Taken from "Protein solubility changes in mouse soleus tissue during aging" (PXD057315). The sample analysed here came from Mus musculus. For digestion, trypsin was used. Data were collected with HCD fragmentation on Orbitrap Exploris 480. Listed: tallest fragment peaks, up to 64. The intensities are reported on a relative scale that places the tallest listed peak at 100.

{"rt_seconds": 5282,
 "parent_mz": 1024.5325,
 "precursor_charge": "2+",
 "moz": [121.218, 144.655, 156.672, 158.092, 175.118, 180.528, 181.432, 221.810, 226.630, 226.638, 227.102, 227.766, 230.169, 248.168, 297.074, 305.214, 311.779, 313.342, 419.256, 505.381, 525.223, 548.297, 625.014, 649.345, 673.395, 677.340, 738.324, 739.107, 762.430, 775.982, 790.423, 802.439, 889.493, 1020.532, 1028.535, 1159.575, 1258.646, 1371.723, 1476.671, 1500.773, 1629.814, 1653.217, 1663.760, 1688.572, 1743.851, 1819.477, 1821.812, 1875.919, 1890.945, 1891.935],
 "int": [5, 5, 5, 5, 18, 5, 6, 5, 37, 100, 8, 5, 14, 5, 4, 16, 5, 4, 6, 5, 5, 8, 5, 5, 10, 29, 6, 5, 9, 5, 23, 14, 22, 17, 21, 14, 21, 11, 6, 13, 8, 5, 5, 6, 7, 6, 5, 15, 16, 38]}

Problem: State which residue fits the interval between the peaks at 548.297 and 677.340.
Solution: The gap comes to 129.043. The residue that fits is glutamate (E), residue mass 129.043.

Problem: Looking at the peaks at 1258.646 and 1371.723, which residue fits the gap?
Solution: Measured gap 113.077 versus residue mass 113.084: a match to leucine or isoleucine (L/I).

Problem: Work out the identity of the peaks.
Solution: 175.118 y(1) +R; 673.395 y(6); 802.439 y(7) +E; 1028.535 y(9) +PE; 1159.575 y(10) +M; 1258.646 y(11) +V; 1371.723 y(12) +I; 1500.773 y(13) +E; 1629.814 y(14) +E; 419.256 b(1) +(tmtpro)-N; 548.297 b(2) +E; 677.340 b(3) +E; 790.423 b(4) +I; 889.493 b(5) +V; 1020.532 b(6) +M; 158.092 y(1)-NH3; 649.345 a(3); 762.430 a(4); 305.214 whole tag

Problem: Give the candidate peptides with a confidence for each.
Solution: (tmtpro)-NEEIVMPEEQTGLVR
Match confidence: 99%

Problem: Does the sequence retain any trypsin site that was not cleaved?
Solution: Missed sites: 0.